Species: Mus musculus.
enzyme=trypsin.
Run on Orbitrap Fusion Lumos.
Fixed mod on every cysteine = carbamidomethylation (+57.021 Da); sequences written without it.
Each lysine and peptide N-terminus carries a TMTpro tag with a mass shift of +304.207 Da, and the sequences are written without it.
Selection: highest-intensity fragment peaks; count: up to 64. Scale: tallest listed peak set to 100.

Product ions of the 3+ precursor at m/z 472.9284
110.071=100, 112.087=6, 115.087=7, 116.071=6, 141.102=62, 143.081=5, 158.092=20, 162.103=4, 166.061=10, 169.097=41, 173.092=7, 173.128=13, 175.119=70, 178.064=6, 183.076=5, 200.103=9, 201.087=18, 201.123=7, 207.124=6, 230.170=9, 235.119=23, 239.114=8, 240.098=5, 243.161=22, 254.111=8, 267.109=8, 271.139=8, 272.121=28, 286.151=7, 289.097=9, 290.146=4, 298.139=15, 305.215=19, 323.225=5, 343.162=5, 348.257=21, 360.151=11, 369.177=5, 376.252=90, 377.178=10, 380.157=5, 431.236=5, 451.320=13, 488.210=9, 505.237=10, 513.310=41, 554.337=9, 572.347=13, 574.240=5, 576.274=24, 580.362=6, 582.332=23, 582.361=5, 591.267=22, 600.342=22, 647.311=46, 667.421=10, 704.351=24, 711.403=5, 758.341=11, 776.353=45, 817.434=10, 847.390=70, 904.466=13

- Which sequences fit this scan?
  * AHSLLCQQR, 0.99

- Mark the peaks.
  imm. H = 110.071, b1 = 376.252, y1 = 175.119, b2 = 513.310, y5 = 704.351, b3-H2O = 582.332, y4 = 591.267, b3 = 600.342, a1 = 348.257, y1-NH3 = 158.092, cleaved tag = 305.215, internal SL-CO = 173.128, y7 = 904.466, a3 = 572.347, y6 = 817.434, internal CQ = 289.097, y2-NH3 = 286.151, internal SL = 201.123, imm. R-NH3 = 112.087, y3 = 431.236, y4-NH3 = 574.240

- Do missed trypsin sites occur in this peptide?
  No missed cleavages.